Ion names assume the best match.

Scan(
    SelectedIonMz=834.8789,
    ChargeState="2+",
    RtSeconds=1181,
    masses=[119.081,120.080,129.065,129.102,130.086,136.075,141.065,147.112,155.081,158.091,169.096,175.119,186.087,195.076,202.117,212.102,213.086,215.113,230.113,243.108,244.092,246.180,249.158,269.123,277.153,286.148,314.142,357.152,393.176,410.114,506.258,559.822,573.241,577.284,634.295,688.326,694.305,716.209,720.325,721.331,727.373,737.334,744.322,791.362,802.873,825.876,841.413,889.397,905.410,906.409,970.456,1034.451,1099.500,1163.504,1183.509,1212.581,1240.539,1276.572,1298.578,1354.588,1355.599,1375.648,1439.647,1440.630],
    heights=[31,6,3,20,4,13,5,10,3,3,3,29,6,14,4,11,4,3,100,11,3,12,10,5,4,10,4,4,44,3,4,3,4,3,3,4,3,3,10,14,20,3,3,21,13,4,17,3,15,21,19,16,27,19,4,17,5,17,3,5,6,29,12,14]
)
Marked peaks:
136.075	Imm-Y
158.091	y(1)-NH3
175.119	y(1)
202.117	a(2)
212.102	b(2)-H2O
213.086	b(2)-NH3
230.113	b(2)
244.092	internal EN
249.158	internal YL-CO
277.153	internal YL
393.176	b(3)
506.258	b(4)
573.241	y(9)-H2O(2+)
688.326	y(11)-CH4SO(2+)
694.305	y(5)
720.325	y(11)(2+)
727.373	y(6)-CH4SO
791.362	y(6)
802.873	prec-CH4SO(2+)
825.876	prec-H2O(2+)
841.413	y(7)-CH4SO
905.410	y(7)
970.456	y(8)-CH4SO
1034.451	y(8)
1099.500	y(9)-CH4SO
1163.504	y(9)
1212.581	y(10)-CH4SO
1276.572	y(10)
1375.648	y(11)-CH4SO
1439.647	y(11)
Peptide: TQYLEENPEM[Oxidation]KDR
Reliability: almost certain, 99%
PTMs: oxidation on M10
Theoretical neutral mass: 1667.7461 Da
Mass error: -1.7 ppm
Explained intensity: 66%
From protein: LL-diaminopimelate aminotransferase (PTTT1_LOCUS19974, A0A8J9T4L1)
Position in protein: 60-72
Order not fixed by the main ion series: T1-Q2, E9-D12

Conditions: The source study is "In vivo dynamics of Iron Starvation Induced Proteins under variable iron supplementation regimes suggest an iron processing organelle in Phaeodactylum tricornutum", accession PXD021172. Sampled organism(s): Phaeodactylum tricornutum. Sample details: material: cells. Cleavage enzyme: trypsin. The instrument used was Q Exactive Plus.